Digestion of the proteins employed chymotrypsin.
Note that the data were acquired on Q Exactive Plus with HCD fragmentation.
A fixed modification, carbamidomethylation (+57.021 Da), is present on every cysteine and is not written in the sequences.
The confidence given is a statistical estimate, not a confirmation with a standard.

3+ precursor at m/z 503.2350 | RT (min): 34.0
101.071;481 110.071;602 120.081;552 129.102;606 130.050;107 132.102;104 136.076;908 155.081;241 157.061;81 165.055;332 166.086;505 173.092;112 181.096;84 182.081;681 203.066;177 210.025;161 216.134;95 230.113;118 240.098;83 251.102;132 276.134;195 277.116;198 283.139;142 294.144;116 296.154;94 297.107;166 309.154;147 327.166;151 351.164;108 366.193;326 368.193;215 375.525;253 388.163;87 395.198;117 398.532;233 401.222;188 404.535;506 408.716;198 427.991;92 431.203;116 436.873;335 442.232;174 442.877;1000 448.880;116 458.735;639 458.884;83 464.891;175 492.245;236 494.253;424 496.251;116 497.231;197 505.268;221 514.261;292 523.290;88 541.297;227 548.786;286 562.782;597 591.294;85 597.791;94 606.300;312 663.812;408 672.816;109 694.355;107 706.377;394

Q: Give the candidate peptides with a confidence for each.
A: {"DYRRLPDAHSDY": "99%"}

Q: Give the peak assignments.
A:
136.076: imm. Y
182.081: y(1)
458.735: b(7)^2
110.071: imm. H
562.782: b(9)^2
494.253: b(8)^2
663.812: b(11)^2
606.300: b(10)^2
497.231: precursor-H2O^3
401.222: b(6)^2
464.891: y(11)^3
297.107: y(2)
251.102: a(2)
597.791: b(10)-NH3^2
296.154: b(4)^2
591.294: b(4)